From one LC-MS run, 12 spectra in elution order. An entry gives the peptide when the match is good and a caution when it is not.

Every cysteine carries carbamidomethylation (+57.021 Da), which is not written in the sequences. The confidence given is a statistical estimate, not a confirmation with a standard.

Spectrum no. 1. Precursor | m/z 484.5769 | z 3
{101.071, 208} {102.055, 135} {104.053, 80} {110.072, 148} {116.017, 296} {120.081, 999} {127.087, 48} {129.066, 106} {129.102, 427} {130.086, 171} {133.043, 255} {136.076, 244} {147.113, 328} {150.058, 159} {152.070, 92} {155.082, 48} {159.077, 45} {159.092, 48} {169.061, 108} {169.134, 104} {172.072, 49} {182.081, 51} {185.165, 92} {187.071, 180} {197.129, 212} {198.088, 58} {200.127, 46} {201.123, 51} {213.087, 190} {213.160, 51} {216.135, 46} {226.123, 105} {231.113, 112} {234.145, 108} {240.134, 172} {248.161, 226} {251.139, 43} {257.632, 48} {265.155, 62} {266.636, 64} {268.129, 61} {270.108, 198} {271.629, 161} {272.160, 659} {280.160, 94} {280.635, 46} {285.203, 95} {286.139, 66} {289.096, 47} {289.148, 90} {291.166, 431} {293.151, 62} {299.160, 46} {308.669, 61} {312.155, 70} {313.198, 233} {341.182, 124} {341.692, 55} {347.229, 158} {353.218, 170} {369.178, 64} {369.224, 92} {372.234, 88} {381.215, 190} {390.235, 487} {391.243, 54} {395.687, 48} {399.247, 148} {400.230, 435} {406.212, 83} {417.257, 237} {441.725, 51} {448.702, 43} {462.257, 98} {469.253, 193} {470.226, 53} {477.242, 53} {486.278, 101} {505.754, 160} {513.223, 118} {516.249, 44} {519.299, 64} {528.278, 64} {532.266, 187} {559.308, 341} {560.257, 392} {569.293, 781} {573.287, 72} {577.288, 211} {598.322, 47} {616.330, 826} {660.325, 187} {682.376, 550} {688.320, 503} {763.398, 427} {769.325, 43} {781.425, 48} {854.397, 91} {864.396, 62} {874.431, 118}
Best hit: no reliable match
Neutral mass: 1450.709 Da

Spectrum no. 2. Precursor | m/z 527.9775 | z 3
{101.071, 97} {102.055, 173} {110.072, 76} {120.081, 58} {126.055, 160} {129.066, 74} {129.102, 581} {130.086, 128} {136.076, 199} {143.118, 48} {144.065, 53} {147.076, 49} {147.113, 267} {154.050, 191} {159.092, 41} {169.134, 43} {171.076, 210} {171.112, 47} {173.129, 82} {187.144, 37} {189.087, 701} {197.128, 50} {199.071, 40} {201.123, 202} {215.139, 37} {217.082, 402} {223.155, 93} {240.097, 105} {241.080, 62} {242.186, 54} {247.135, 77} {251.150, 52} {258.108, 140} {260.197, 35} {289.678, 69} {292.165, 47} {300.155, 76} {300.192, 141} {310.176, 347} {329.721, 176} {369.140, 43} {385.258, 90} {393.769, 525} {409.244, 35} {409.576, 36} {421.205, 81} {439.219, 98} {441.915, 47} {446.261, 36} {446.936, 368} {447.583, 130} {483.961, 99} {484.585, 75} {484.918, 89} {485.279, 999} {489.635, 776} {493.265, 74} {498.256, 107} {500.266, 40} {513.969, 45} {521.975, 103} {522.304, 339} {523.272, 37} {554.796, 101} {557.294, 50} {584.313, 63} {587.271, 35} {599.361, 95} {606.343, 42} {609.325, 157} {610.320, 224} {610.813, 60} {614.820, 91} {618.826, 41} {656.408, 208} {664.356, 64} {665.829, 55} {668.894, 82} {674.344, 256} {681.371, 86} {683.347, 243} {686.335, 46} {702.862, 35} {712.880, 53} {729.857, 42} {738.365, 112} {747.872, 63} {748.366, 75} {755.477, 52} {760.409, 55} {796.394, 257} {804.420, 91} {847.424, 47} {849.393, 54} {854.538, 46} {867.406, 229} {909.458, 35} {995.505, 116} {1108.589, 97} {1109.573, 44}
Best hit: unknown
Neutral mass: 1580.911 Da
Several fragments fit a peptide of similar m/z: SEEQLKEEGIEYK, charge 3, m/z 527.93; its peaks: y1 147.113, b2 217.082, y2 310.176, y3 439.219, b5 587.271, y5 609.325, y6 738.365, y7 867.406, y8 995.505, y9 1108.589

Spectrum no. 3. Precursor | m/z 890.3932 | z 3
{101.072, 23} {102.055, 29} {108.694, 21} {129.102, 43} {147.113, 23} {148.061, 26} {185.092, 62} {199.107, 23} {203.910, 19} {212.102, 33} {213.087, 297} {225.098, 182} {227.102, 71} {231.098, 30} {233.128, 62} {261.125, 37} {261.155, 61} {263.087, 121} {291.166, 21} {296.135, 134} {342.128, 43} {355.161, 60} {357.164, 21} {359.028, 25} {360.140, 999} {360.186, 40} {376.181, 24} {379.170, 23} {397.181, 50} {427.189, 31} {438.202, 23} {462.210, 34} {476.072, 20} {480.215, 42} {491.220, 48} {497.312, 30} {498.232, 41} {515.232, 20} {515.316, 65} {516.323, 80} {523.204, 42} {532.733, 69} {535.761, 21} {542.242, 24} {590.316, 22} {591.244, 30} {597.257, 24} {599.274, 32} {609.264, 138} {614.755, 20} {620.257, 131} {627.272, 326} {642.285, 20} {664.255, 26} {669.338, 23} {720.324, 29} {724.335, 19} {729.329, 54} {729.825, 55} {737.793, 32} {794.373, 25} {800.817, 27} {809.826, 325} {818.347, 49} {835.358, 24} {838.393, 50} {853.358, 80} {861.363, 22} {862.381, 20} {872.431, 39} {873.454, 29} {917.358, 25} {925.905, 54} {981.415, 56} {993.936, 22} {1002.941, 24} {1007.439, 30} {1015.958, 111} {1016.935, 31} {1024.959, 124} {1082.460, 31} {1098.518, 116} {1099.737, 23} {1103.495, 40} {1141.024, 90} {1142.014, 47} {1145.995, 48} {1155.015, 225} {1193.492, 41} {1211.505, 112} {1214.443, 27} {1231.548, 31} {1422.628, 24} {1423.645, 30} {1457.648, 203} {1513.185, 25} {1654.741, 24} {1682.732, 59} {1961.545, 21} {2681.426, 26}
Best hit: none found
Neutral mass: 2668.158 Da

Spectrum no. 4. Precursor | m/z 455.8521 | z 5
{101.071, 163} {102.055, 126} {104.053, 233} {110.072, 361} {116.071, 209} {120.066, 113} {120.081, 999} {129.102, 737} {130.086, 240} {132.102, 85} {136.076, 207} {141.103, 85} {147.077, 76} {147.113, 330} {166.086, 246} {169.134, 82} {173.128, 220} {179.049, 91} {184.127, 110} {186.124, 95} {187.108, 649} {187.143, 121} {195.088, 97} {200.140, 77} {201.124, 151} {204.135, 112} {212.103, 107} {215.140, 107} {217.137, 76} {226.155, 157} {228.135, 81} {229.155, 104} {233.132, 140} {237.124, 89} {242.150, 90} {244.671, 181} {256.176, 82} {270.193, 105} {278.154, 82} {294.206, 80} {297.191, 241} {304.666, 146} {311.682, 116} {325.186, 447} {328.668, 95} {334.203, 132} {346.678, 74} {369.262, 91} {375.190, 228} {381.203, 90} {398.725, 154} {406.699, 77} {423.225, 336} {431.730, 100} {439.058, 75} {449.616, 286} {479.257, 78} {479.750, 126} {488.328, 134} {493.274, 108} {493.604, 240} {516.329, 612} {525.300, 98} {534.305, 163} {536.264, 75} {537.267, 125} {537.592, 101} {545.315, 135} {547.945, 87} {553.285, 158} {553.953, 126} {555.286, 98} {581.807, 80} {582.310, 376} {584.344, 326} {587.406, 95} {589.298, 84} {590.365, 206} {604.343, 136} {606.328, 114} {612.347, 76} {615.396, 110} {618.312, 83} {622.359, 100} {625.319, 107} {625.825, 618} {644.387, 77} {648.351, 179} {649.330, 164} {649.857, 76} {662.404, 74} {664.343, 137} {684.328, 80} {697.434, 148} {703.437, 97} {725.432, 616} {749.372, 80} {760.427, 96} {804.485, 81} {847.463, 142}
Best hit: no reliable match
Neutral mass: 2274.224 Da

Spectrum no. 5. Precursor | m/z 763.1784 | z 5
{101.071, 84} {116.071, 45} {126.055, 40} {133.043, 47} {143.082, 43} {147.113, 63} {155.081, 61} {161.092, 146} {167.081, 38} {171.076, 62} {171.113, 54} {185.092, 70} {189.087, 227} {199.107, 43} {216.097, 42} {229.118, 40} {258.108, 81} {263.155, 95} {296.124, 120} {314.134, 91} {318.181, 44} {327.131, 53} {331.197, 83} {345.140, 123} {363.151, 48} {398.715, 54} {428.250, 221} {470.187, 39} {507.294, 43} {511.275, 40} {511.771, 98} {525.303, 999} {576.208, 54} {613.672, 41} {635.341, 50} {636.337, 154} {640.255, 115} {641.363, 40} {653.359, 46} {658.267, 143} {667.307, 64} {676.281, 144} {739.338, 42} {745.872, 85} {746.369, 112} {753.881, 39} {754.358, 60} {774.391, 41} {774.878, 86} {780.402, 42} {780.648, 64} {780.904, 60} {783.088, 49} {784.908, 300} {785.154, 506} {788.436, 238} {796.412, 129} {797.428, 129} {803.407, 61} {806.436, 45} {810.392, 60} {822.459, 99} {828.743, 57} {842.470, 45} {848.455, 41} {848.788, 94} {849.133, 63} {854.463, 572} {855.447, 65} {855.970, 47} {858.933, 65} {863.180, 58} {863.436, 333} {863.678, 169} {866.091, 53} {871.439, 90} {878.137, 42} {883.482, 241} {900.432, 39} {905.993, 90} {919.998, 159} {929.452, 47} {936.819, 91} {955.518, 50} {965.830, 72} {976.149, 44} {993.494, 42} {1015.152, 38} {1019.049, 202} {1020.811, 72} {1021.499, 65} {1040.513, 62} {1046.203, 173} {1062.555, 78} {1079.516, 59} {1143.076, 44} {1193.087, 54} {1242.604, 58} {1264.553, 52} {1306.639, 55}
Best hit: none found
Neutral mass: 3810.856 Da

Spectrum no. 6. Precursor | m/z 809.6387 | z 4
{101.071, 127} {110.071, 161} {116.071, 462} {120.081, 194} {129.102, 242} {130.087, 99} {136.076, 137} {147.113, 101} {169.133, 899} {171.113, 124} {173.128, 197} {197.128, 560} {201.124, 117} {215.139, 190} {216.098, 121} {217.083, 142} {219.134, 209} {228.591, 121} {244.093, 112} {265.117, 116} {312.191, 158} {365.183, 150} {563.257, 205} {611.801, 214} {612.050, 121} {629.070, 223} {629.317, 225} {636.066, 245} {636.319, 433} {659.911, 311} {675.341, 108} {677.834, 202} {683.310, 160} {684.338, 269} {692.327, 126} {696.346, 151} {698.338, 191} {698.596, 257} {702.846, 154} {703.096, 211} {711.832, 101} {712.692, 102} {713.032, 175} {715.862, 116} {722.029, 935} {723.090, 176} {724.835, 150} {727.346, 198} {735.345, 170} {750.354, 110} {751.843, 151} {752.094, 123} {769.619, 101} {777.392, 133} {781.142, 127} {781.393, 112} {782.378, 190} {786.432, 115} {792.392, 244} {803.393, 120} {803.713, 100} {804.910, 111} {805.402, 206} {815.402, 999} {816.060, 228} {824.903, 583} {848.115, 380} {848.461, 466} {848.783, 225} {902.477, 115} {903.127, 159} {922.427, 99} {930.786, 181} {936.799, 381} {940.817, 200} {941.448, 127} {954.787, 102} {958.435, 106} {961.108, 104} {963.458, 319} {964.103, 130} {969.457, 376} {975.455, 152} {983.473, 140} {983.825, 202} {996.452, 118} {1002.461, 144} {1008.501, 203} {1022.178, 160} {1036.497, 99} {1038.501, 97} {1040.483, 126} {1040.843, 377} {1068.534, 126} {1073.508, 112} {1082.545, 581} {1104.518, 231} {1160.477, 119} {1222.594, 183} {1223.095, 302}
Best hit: no confident match
Neutral mass: 3234.526 Da

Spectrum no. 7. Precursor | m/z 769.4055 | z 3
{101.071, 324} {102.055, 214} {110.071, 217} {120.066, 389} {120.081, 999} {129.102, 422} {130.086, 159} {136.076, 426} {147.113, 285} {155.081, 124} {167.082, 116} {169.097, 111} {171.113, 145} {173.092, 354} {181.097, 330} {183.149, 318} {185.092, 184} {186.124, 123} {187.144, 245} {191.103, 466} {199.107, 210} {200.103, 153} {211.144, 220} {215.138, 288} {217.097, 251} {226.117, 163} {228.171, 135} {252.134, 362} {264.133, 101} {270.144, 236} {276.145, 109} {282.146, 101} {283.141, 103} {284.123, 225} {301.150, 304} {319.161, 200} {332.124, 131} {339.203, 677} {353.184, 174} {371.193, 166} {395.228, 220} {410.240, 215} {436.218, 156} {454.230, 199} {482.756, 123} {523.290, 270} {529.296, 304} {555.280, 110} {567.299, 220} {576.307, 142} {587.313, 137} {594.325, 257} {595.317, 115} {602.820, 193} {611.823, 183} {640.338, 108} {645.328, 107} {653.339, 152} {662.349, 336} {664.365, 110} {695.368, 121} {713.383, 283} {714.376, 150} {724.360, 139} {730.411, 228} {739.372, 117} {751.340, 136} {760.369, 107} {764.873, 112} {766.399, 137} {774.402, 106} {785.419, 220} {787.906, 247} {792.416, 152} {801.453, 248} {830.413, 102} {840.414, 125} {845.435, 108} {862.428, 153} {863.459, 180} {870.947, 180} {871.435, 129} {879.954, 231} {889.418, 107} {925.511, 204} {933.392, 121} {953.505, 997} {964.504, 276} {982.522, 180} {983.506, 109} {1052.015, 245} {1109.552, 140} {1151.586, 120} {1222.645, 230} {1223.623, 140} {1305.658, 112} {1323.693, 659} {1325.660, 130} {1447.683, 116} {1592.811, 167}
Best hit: unknown
Neutral mass: 2305.195 Da

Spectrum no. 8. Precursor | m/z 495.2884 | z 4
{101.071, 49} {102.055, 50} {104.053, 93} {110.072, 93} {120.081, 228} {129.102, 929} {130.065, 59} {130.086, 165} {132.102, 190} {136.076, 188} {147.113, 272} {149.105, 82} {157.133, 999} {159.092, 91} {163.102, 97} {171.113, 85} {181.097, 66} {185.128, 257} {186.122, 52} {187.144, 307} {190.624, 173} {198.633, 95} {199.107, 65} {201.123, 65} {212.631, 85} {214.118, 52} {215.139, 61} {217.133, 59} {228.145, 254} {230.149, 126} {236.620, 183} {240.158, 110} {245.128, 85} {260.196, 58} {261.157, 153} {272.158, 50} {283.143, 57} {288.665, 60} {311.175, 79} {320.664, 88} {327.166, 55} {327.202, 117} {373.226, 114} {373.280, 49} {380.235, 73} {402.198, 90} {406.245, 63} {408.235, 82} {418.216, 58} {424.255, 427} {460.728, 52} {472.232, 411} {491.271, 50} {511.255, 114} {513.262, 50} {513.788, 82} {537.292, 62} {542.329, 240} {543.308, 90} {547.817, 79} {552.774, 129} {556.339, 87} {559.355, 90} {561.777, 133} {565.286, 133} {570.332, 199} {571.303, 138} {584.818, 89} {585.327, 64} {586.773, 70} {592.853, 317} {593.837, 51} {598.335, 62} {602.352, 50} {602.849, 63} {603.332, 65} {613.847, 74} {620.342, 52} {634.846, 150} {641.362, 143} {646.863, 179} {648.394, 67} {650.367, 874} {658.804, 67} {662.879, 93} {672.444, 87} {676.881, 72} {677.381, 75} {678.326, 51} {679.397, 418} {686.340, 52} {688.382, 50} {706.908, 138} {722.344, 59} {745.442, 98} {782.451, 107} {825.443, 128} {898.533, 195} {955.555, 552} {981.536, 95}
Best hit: LWRSVIEVPAVPEEILK (prob. 30%)
Neutral mass: 1977.124 Da
Explained peaks:
mz,ion
129.102,y1-H2O
187.144,y3++
147.113,y1
898.533,y8
130.086,y1-NH3
159.092,imm. W
543.308,b4
547.817,y10++
603.332,y11-H2O++
260.196,y2
102.055,imm. E
272.158,b4++
373.280,y3

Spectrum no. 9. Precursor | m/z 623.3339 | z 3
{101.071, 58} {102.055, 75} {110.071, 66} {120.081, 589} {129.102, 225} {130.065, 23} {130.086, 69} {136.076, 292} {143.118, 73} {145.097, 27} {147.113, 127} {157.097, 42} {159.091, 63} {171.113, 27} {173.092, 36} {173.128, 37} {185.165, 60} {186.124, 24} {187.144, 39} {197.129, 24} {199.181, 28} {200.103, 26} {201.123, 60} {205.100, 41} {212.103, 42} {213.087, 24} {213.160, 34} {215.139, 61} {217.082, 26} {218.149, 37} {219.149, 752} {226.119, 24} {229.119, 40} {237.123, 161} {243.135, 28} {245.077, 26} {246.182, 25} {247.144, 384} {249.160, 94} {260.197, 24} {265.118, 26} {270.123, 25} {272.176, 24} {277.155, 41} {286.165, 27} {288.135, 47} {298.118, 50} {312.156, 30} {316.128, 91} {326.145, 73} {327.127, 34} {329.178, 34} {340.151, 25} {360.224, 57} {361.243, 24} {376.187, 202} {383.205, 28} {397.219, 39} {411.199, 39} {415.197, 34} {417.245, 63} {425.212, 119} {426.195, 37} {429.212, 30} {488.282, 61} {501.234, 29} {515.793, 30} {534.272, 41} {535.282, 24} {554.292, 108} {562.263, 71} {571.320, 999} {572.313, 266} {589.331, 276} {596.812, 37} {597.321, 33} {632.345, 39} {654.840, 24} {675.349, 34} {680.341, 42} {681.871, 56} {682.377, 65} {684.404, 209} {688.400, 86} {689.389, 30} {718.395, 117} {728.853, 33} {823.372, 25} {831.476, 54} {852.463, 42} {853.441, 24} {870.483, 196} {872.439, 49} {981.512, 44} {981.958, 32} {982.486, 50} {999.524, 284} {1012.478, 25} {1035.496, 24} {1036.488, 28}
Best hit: no confident match
Neutral mass: 1866.980 Da

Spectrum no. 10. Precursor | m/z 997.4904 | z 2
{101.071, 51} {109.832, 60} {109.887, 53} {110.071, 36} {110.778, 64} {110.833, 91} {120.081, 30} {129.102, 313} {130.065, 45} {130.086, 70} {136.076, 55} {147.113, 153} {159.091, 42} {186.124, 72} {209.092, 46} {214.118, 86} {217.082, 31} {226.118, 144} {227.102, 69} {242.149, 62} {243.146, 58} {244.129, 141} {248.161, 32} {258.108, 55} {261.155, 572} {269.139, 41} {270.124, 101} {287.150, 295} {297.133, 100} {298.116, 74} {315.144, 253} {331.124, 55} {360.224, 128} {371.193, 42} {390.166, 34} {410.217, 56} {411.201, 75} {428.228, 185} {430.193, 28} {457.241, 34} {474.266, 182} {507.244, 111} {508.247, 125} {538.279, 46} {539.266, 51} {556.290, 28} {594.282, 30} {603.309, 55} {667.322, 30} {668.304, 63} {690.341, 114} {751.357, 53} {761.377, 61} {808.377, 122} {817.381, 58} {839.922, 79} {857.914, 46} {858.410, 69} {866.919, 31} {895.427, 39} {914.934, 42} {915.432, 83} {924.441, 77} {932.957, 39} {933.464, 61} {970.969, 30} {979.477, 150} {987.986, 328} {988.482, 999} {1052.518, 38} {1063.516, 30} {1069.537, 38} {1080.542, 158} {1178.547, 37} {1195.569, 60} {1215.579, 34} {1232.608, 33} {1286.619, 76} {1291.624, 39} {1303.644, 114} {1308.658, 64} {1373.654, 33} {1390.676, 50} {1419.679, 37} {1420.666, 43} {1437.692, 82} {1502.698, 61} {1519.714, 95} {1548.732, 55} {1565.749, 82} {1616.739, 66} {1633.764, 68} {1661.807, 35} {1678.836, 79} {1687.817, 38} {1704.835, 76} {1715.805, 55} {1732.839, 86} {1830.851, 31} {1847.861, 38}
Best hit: no peptide assigned
Neutral mass: 1992.966 Da

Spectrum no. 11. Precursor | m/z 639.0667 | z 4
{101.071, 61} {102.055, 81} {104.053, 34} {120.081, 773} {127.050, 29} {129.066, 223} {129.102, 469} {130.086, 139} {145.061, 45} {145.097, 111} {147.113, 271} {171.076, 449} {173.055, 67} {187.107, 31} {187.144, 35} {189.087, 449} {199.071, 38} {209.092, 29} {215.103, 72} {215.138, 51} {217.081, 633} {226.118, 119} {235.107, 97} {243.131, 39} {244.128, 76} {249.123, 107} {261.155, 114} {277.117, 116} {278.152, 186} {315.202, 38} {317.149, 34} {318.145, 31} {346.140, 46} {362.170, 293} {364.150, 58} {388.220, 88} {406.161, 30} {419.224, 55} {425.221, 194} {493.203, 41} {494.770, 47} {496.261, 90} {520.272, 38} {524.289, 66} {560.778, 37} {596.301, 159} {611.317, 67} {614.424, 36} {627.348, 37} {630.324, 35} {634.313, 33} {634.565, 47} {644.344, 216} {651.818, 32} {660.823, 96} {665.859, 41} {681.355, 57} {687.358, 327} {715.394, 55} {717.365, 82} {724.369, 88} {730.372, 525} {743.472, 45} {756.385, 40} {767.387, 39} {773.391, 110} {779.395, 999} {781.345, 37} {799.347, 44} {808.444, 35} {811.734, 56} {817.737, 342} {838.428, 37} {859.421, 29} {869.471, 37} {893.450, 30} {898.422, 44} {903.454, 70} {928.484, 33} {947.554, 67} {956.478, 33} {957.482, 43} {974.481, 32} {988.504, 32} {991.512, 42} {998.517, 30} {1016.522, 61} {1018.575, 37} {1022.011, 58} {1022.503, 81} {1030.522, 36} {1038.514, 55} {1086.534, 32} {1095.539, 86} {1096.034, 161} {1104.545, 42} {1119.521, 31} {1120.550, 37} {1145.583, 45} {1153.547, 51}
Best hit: unknown
Neutral mass: 2552.238 Da

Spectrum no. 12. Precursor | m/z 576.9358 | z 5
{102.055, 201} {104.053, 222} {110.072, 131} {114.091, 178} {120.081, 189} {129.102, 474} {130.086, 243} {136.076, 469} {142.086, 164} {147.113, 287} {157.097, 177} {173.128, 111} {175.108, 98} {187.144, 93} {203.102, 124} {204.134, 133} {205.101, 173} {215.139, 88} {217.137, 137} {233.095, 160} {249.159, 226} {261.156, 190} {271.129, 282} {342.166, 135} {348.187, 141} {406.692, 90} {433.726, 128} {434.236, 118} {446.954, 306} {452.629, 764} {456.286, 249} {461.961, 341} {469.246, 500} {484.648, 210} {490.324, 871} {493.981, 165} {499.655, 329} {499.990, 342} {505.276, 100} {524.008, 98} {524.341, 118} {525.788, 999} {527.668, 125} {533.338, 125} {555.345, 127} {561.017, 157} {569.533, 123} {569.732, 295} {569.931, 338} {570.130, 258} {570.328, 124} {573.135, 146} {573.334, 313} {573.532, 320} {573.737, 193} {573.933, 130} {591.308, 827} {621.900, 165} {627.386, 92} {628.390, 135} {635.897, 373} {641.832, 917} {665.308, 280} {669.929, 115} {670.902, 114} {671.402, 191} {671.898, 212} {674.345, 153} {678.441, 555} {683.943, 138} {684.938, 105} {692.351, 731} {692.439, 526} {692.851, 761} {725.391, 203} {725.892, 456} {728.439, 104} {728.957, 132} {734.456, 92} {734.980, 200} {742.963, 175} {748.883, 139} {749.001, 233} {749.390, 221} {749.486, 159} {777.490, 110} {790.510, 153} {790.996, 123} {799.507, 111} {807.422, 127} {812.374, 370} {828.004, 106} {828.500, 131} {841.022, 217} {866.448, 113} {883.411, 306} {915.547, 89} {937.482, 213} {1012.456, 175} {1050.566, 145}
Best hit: no reliable match
Neutral mass: 2879.643 Da

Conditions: Taxonomy: Homo sapiens. Sample details: material: brain; extract: sarkosyl-insoluble fraction; method: label-free LC-MS/MS, Q Exactive Plus. Proteins were subjected to digestion with trypsin. Fragmentation mode: HCD.